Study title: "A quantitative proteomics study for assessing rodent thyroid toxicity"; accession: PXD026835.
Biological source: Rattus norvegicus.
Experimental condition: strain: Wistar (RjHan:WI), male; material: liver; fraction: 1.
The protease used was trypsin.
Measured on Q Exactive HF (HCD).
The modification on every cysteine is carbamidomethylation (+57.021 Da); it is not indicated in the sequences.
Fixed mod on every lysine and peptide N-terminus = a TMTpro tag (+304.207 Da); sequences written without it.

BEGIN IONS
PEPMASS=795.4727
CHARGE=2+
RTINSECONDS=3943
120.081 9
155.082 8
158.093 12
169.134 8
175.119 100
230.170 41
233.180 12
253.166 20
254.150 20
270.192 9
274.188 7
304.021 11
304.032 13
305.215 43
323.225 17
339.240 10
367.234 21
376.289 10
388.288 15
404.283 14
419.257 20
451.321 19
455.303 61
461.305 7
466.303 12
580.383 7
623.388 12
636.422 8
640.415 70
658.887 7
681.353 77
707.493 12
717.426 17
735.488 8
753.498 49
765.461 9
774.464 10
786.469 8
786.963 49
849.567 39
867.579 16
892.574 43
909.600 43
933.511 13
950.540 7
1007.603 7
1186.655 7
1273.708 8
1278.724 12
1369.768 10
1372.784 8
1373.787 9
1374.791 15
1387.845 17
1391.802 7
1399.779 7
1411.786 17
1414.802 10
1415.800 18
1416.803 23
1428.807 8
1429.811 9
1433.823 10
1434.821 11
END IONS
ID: NFDLRPGVIVR
Confidence: probable, 90%
Modified residues: only the fixed ones
Chemical formula: C66[13C]7H121N19[15N]2O18
Theoretical neutral mass: 1588.9374 Da
Precursor mass error: -4.1 ppm
Intensity explained: 54%
Bond coverage: 5 of 10
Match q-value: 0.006
Measured neutral mass: 1588.931 Da
Residues whose order the peaks leave open: F2-D3, L4-R5, P6-I9
Interpreted peaks: 175.119 is y1 | 681.353 is b3 | 640.415 is y6 | 455.303 is y8²⁺ | 786.963 is precursor-NH3²⁺ | 892.574 is y8-NH3 | 305.215 is cleaved tag | 909.600 is y8 | 367.234 is internal-PGVI | 254.150 is internal-PGV | 419.257 is b1 | 933.511 is b5-NH3 | 158.093 is y1-NH3 | 623.388 is y6-NH3 | 466.303 is internal-PGVIV | 120.081 is imm. F | 270.192 is internal-LR | 786.469 is precursor-H2O²⁺ | 155.082 is internal-PG | 950.540 is b5 | 274.188 is y2 | 658.887 is b9²⁺ | 1186.655 is b8-NH3 | 1007.603 is y9-NH3